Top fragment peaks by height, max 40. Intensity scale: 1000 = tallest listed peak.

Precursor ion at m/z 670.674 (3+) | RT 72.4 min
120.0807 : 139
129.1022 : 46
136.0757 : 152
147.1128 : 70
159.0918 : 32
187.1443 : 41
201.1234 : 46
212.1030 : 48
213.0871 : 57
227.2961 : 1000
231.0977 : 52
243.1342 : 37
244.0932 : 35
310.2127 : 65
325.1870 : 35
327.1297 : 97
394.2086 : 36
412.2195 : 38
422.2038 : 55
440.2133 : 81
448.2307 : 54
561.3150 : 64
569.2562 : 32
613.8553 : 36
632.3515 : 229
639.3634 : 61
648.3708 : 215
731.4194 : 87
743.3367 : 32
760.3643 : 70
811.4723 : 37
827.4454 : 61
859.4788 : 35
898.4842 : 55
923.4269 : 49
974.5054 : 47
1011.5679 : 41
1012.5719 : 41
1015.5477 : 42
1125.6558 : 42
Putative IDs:
* QLQNEFYLDQVALSWR 99%
Chemical formula: C92H136N24O27 | Calculated monoisotopic mass: 2009.0007 Da | Cleavages seen: 8 of 15 | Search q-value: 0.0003 | Protein: Collagen alpha-2(VI) chain (COL6A2, P12110)
Annotated peaks:
120.0807 : 139 "immonium F"
129.1022 : 46 "unassigned"
136.0757 : 152 "immonium Y"
147.1128 : 70 "unassigned"
159.0918 : 32 "immonium W"
187.1443 : 41 "unassigned"
201.1234 : 46 "unassigned"
212.1030 : 48 "unassigned"
213.0871 : 57 "unassigned"
227.2961 : 1000 "unassigned"
231.0977 : 52 "unassigned"
243.1342 : 37 "unassigned"
244.0932 : 35 "unassigned"
310.2127 : 65 "unassigned"
325.1870 : 35 "unassigned"
327.1297 : 97 "unassigned"
394.2086 : 36 "unassigned"
412.2195 : 38 "unassigned"
422.2038 : 55 "unassigned"
440.2133 : 81 "unassigned"
448.2307 : 54 "y3"
561.3150 : 64 "y4"
569.2562 : 32 "unassigned"
613.8553 : 36 "unassigned"
632.3515 : 229 "y5"
639.3634 : 61 "unassigned"
648.3708 : 215 "unassigned"
731.4194 : 87 "y6"
743.3367 : 32 "b6-NH3"
760.3643 : 70 "b6"
811.4723 : 37 "unassigned"
827.4454 : 61 "unassigned"
859.4788 : 35 "y7"
898.4842 : 55 "unassigned"
923.4269 : 49 "b7"
974.5054 : 47 "y8"
1011.5679 : 41 "unassigned"
1012.5719 : 41 "unassigned"
1015.5477 : 42 "unassigned"
1125.6558 : 42 "unassigned"

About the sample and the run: Biological source: Homo sapiens. The digestion used trypsin. Acquired on Orbitrap Exploris 480 with HCD.